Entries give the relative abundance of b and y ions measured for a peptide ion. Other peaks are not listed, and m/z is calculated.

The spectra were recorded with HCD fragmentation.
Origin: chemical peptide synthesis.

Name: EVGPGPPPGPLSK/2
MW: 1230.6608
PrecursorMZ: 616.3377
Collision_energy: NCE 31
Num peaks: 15
147.113 430 y_1+
229.118 123 b_2+
234.145 286 y_2+
348.208 59 y_7++
383.193 379 b_4+
425.245 322 y_9++
444.282 132 y_4+
501.303 108 y_5+
537.267 82 b_6+
598.356 231 y_6+
634.320 79 b_7+
695.409 671 y_7+
788.394 141 b_9+
849.483 999 y_9+
998.531 126 b_11+

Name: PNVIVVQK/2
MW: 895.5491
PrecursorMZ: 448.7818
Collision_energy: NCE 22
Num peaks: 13
147.113 258 y_1+
212.103 945 b_2+
275.171 179 y_2+
311.171 714 b_3+
374.240 290 y_3+
424.255 193 b_4+
473.308 547 y_4+
523.324 226 b_5+
586.392 990 y_5+
622.392 152 b_6+
685.461 999 y_6+
750.451 75 b_7+
799.504 863 y_7+

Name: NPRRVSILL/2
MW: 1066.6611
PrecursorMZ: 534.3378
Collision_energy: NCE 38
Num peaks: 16
132.102 688 y_1+
212.103 45 b_2+
245.186 999 y_2+
262.656 497 b_4++
312.190 118 b_5++
355.706 793 b_6++
368.204 97 b_3+
412.248 544 b_7++
428.790 92 y_7++
468.791 941 b_8++
477.316 605 y_8++
524.305 59 b_4+
700.472 269 y_6+
710.406 45 b_6+
823.490 134 b_7+
856.573 23 y_7+

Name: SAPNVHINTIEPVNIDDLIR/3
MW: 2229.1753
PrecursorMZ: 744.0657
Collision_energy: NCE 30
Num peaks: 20
159.076 76 b_2+
175.119 75 y_1+
288.203 19 y_2+
401.287 49 y_3+
467.741 49 b_9++
516.314 67 y_4+
527.798 382 y_9++
631.341 163 y_5+
637.330 45 b_12++
686.865 20 b_13++
719.383 81 b_7+
744.425 999 y_6+
858.468 347 y_7+
934.474 91 b_9+
957.536 96 y_8+
1036.560 81 y_18++
1047.558 57 b_10+
1054.589 472 y_9+
1176.601 188 b_11+
1183.632 146 y_10+

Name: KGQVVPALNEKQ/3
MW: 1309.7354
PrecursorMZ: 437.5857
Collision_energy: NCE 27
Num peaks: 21
147.076 112 y_1+
186.124 15 b_2+
207.129 7 b_4++
256.663 93 b_5++
259.632 8 y_4++
275.171 141 y_2+
305.190 99 b_6++
314.182 98 b_3+
316.174 39 y_5++
340.708 13 b_7++
400.219 519 y_7++
404.214 73 y_3+
413.251 999 b_4+
449.753 12 y_8++
512.319 764 b_5+
518.257 445 y_4+
631.341 278 y_5+
680.409 627 b_7+
702.378 167 y_6+
793.493 41 b_8+
799.431 759 y_7+

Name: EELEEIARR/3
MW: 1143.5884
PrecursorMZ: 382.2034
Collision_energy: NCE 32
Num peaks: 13
175.119 508 y_1+
201.632 41 y_3++
258.174 229 y_4++
259.092 79 b_2+
322.696 416 y_5++
372.177 38 b_3+
387.217 999 y_6++
402.257 88 y_3+
443.759 733 y_7++
508.280 91 y_8++
515.341 68 y_4+
644.384 39 y_5+
773.426 19 y_6+